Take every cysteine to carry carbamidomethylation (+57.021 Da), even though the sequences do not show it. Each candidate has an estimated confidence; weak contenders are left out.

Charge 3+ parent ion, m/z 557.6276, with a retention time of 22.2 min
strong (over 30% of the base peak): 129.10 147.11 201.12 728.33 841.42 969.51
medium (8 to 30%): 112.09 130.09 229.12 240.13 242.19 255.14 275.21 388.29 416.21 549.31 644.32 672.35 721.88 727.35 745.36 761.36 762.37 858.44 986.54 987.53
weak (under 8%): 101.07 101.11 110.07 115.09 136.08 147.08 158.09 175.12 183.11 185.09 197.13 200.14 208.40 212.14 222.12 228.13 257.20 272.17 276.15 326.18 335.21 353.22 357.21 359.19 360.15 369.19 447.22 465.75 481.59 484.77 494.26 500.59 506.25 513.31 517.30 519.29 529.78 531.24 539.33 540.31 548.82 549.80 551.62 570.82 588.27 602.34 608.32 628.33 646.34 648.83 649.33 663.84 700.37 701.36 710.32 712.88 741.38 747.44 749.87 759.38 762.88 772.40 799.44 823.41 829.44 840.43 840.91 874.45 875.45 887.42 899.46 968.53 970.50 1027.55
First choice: DLVQRETGKLDGPDK [0.99]
Mods: none | Calculated monoisotopic mass: 1669.8635 Da | Error: -1.5 ppm | Share of listed intensity explained: 41% | Cleavages seen: 12 of 14 | Protein: NAD-dependent protein deacetylase sirtuin-3, mitochondrial (SIRT3, Q9NTG7) | Position in protein: 385-399 | Taxon: Homo sapiens | Neutral mass: 1669.861 Da
Ion assignments:
101.07 immonium Q
101.11 immonium K
112.09 immonium R-NH3
129.10 y1-H2O
130.09 y1-NH3
147.11 y1
201.12 a2
229.12 b2
357.21 internal KLD
359.19 y3
416.21 y4
465.75 y9++
481.59 y13+++
519.29 y14+++
531.24 y5
551.62 precursor-H2O+++
570.82 b10++
608.32 y11++
628.33 b11++
644.32 y6
663.84 y12-NH3++
672.35 y12++
712.88 y13-H2O++
721.88 y13++
741.38 b6
762.88 b14++
829.44 y8
899.46 b8
1027.55 b9

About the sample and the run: The biological source of the sample is Homo sapiens. Sample conditions: material: right atrium biopsy; clinical group: mitral valve regurgitation; fraction: 3. enzyme=trypsin. The measurements used Q Exactive as the mass spectrometer and HCD for fragmentation.